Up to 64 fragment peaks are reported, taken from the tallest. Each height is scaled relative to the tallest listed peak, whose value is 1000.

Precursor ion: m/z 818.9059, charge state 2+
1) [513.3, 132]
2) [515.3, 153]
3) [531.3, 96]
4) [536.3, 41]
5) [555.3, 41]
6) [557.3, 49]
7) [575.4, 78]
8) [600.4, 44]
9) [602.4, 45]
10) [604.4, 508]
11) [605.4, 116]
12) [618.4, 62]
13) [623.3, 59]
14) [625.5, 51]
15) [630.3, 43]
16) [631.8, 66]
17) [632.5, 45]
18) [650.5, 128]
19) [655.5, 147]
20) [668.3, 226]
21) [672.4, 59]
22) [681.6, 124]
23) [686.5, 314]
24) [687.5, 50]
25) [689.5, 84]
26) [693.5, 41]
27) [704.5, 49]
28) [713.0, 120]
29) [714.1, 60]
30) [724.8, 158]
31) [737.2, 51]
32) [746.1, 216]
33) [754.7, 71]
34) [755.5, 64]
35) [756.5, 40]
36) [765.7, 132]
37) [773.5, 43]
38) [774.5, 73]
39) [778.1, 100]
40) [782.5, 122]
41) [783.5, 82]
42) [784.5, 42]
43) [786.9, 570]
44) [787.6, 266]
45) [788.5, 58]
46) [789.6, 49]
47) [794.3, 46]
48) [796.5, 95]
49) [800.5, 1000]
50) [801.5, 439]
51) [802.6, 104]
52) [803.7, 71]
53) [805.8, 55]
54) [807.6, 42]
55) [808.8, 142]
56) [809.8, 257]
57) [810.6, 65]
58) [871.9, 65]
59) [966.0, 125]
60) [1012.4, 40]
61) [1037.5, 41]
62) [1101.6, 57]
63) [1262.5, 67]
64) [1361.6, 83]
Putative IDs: {"VLDHAM[Oxidation]EAEHLVEK": 0.99}
Formula: C70H113N19O24S
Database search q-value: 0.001
Species: Mus musculus
Measured neutral mass: 1635.797 Da
What each peak is:
ion	m/z
y5	625.5
y9	1101.6
y12^2	713.0
b5	536.3
b9	1012.4
b11	1262.5
b12	1361.6
b12^2	681.6
b13^2	746.1
y7-H2O	807.6
b7-H2O	794.3
y11^2 or a6	655.5
parent-H2O^2	809.8

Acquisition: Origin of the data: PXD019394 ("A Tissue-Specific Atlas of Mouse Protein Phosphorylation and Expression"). The sample material stems from Mus musculus. Conditions of this sample: run type: fraction series; material: brain; extract: whole proteome, in-gel tryptic digest; fraction: 2. The peptides result from digestion with trypsin. Tandem mass spectra were obtained on LTQ Orbitrap by means of CID fragmentation. Fragments were measured at unit resolution, so match them within 0.5 m/z.